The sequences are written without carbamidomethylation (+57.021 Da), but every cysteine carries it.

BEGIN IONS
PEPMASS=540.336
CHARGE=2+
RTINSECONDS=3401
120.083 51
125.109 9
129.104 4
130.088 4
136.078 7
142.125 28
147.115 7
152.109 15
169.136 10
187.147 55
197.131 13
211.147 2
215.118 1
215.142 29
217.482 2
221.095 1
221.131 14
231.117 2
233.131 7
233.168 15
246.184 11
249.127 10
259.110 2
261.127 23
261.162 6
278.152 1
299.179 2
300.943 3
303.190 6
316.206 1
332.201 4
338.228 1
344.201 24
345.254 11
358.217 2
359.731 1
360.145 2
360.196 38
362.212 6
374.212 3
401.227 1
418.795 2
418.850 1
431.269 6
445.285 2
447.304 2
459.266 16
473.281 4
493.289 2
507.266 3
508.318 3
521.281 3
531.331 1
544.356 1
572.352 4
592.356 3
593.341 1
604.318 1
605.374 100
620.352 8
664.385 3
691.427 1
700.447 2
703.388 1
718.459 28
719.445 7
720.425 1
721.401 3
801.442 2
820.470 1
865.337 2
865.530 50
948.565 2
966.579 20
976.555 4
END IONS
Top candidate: LTFLPYVVK [0.99]
Formula: C55H86N10O12
Monoisotopic mass: 1078.6427 Da
Intensity explained: 80%
Assignments: 120.083 = imm F | 129.104 = y1-H2O | 130.088 = y1-NH3 | 136.078 = imm Y | 147.115 = y1 | 187.147 = a2 | 197.131 = b2-H2O | 211.147 = int. LP | 215.142 = b2 | 221.131 = int. TF-CO | 231.117 = int. TF-H2O | 233.131 = int. PY-CO | 233.168 = int. FL-CO | 246.184 = y2 | 249.127 = int. TF | 261.127 = int. PY | 261.162 = int. FL | 303.190 = y5 2+ | 344.201 = b3-H2O | 345.254 = y3 | 358.217 = int. FLP | 359.731 = y6 2+ | 360.196 = int. PYV | 362.212 = b3 | 374.212 = int. LPY | 459.266 = int. TFLP | 473.281 = int. LPYV | 508.318 = y4 | 521.281 = int. FLPY | 531.331 = precursor-H2O 2+ | 544.356 = a5 | 572.352 = b5 | 605.374 = y5 | 718.459 = y6 | 865.530 = y7 | 948.565 = y8-H2O | 966.579 = y8

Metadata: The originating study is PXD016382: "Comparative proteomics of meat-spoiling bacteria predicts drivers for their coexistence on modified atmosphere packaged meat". Experimental condition: material: bacterial cells; medium: meat simulation medium; time: exponential growth phase. Digestion: trypsin. Note that the data were acquired on Q Exactive HF-X with HCD fragmentation.